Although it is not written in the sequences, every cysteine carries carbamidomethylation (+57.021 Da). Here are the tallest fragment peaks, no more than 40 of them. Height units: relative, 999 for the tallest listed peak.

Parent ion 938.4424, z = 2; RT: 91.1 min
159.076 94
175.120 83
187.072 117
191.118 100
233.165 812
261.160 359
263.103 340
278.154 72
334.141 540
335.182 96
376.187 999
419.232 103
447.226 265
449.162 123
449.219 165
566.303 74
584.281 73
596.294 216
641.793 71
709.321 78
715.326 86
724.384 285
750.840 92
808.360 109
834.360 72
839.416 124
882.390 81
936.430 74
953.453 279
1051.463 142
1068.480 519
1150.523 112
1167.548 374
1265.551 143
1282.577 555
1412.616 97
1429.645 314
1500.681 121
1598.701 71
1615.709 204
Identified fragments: y2 (278.154) | y4 (449.219) | y6 (724.384) | y7 (839.416) | y8 (953.453) | y9 (1068.480) | y10 (1167.548) | y10++ (584.281) | y11 (1282.577) | y11++ (641.793) | y12 (1429.645) | y12++ (715.326) | y13 (1500.681) | y13++ (750.840) | y14 (1615.709) | y14++ (808.360) | b2 (261.160) | b3 (376.187) | b4 (447.226) | b6 (709.321) | y8-NH3 (936.430) | y9-NH3 (1051.463) | y10-NH3 (1150.523) | y11-NH3 (1265.551) | y12-NH3 (1412.616) | a2 (233.165) | a4 (419.232) | internal DA-CO (159.076) | internal DA (187.072) | internal FD (263.103) | internal FDA (334.141)
What it could be:
  LFDAFDVDNDKFNGMK: 0.90
Modifications: none; Formula: C84H122N20O27S; Calculated monoisotopic mass: 1874.8509 Da; Mass error: +10.3 ppm; Bonds covered: 11 of 15; Protein: Carboxylic ester hydrolase (100169705, B3GEF6); Position in protein: 355-370; Species: Bombyx mori; Observed mass: 1874.870 Da; Residues whose order the peaks leave open: L1-F2, K11-F12, N13-G14, M15-K16

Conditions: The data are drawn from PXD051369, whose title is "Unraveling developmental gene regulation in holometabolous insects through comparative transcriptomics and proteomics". The sample under study is from Bombyx mori. Developmental time course of the silkworm Bombyx mori covering egg, larval, pupal and adult stages, profiled by paired proteomics and 3' RNA-seq from the same whole-animal samples. Five pooled replicates per timepoint were measured by label-free single-shot proteomics to characterise stage-specific protein dynamics and compare them with transcripts and with Drosophila melanogaster. Sample conditions: material: whole animal; time: pupa, day 3 post-pupation; stage: pupa. Digestion was done with trypsin. Note that the data were acquired on Orbitrap Exploris 480 with HCD fragmentation.